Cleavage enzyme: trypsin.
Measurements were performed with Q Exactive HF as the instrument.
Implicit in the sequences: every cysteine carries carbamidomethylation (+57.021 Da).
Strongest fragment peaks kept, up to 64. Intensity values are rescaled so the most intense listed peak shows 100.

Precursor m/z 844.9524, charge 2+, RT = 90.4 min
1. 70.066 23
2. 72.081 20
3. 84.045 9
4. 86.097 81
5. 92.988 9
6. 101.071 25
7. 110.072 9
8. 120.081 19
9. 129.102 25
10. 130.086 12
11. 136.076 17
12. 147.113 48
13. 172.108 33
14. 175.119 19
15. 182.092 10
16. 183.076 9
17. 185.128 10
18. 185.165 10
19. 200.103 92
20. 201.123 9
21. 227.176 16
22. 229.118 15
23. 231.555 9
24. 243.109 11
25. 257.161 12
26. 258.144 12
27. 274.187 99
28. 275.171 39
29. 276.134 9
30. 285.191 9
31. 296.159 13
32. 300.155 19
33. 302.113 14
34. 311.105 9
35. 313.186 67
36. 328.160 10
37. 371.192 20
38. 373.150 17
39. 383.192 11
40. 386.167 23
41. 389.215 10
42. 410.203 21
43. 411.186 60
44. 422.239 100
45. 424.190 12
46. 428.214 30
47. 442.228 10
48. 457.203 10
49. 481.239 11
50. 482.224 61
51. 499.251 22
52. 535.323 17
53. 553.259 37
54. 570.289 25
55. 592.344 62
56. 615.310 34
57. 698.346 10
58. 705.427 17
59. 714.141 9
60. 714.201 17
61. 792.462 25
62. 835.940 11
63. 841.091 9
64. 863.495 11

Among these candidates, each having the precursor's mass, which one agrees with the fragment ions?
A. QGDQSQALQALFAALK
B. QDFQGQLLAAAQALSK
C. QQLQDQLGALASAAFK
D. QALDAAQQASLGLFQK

Answer: D
A count of matched b and y ions gives 1 for A, 1 for B, 1 for C and 14 for D.

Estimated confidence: confident
Labelled peaks: y1 +K (147.113), y2 +Q (275.171), y3 +F (422.239), y4 +L (535.323), y5 +G (592.344), y6 +L (705.427), y7 +S (792.462), y8 +A (863.495), b2 +QA (200.103), b3 +L (313.186), b4 +D (428.214), b5 +A (499.251), b6 +A (570.289), b7 +Q (698.346), y1-H2O (129.102), y1-NH3 (130.086), y2-H2O (257.161), y2-NH3 (258.144), b2-H2O (182.092), b2-NH3 (183.076), b3-NH3 (296.159), b4-H2O (410.203), b4-NH3 (411.186), b5-H2O (481.239), b5-NH3 (482.224), b6-NH3 (553.259), a1 (101.071), a2 (172.108), a3 (285.191), precursor-H2O²⁺ (835.940), int. AL (185.128), int. SL (201.123), int. LD (229.118), int. FQ (276.134), int. ALD (300.155), int. AQQ (328.160), int. ALDA (371.192), int. DAAQ (386.167), int. LFQ (389.215), Q-NH3 immonium (84.045), L/I immonium (86.097), F immonium (120.081)